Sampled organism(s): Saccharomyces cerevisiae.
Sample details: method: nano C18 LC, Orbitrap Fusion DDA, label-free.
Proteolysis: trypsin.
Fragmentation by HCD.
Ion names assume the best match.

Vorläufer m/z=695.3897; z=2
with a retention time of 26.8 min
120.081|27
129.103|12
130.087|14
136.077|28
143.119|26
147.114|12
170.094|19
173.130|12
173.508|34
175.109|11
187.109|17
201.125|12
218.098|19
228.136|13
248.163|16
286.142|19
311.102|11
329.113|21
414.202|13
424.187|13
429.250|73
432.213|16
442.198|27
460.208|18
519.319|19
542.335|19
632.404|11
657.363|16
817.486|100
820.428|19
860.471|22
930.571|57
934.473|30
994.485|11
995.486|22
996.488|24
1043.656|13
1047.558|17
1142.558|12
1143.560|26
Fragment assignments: y(8) 817.49, y(9) 930.57, b(5)-H2O 442.20, b(4)-H2O 329.11, y(5) 519.32, b(5) 460.21, y(2) 248.16, a(5) 432.21, y(1)-NH3 130.09, y(10) 1043.66, y(1) 147.11, y(1)-H2O 129.10, y(6) 632.40
Hits: {"N[Deamidated]GSSLLGQISAITK": "98%"}
Modified residues: deamidation on N1
Elemental formula: C59H104N16O22
Share of listed intensity explained: 37%
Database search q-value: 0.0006
Source protein: rRNA biogenesis protein RRP5 (RRP5, Q05022)
Residues: 118-131
Neutral mass: 1388.765 Da
Stretches of unproven order: N1-S4, G7-Q8, S10-I12